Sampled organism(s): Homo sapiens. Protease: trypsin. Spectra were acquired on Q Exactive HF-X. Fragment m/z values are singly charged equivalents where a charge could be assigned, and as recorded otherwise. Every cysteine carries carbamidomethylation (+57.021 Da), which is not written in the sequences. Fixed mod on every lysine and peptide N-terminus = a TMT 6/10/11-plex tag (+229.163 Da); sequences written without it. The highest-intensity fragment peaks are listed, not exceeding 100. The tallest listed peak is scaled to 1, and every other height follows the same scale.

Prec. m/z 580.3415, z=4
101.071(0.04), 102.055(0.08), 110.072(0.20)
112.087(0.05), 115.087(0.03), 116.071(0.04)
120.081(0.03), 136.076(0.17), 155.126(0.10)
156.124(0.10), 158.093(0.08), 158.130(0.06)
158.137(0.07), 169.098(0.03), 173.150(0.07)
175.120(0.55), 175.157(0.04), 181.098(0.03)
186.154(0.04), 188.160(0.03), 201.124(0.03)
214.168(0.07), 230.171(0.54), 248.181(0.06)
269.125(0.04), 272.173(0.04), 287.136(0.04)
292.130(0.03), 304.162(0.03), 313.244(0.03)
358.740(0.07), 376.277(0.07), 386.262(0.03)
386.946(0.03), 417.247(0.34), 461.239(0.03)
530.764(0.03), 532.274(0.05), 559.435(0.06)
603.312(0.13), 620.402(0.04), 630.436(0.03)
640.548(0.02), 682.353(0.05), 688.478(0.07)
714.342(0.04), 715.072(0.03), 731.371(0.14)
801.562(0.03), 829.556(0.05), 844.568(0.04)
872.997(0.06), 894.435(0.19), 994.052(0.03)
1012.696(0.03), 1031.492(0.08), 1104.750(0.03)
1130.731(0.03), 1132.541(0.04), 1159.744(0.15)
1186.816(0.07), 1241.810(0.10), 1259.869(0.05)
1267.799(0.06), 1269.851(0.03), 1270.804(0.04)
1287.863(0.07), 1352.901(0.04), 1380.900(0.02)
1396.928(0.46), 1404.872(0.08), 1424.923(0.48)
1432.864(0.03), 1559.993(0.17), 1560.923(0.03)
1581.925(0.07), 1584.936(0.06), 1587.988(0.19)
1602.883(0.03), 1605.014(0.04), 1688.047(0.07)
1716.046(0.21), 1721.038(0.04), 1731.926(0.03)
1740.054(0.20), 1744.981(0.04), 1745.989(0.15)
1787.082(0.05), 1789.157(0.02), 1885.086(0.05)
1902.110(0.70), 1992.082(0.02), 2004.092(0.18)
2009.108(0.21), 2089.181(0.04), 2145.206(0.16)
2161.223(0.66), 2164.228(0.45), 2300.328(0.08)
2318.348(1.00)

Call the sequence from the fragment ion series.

At charge 4+, a precursor m/z of 580.3415 gives a neutral mass of 2317.337 Da.

Take water plus a proton (19.018) as the start and read the y series from the C-terminus:
y1 175.120: +156.102 = R
y2 304.162: +129.042 = E
y3 417.247: +113.085 = L/I
y4 532.274: +115.027 = D
y5 603.312: +71.038 = A
y6 731.371: +128.059 = Q
y7 894.435: +163.064 = Y
y8 1031.492: +137.057 = H
y9 1132.541: +101.049 = T
y11 1602.883: +470.342 = a gap that may be K(+229.16) + L/I (this step gives no order)
y12 1731.926: +129.043 = E
Step from the final y ion to the whole peptide (MH+): 586.42 = K(+229.16) with the terminal +229.16

b fragments, read from the N-terminus, starting with one proton (1.007):
b? 829.556: +828.549 = a gap (residues unknown)
b? 1186.816: +357.260 = K(+229.16)
b? 1287.863: +101.047 = T
b? 1424.923: +137.060 = H
b? 1587.988: +163.065 = Y
b? 1716.046: +128.058 = Q
b? 1787.082: +71.036 = A
b? 1902.110: +115.028 = D
From the final b ion to the whole peptide (MH+ minus water): 398.22 = a gap (residues unknown)

Joining the ladders at b 829.556 and y 1602.883: 113.09 = L/I

It matches KELKTHYQADIER, which is 2317.336 Da by calculation. Caveat: nothing in these steps tells L from I.

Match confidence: 0.99
Peak assignments:
- imm(Q), 101.071
- imm(E), 102.055
- imm(H), 110.072
- imm(R-NH3), 112.087
- imm(Y), 136.076
- y1-NH3, 158.093
- y1, 175.120
- tag ion, 230.171
- y2-NH3, 287.136
- y2, 304.162
- b2²⁺, 358.740
- y3, 417.247
- y4, 532.274
- a1, 559.435
- y5, 603.312
- a2, 688.478
- y6-NH3, 714.342
- y6, 731.371
- a3, 801.562
- b3, 829.556
- y7, 894.435
- y8, 1031.492
- y9, 1132.541
- b4, 1186.816
- a5, 1259.869
- b5-H2O, 1269.851
- b5, 1287.863
- a6, 1396.928
- b6, 1424.923
- a7, 1559.993
- b7, 1587.988
- y11, 1602.883
- a8, 1688.047
- b8, 1716.046
- y12, 1731.926
- b9, 1787.082
- b10-NH3, 1885.086
- b10, 1902.110
- prec, 2318.348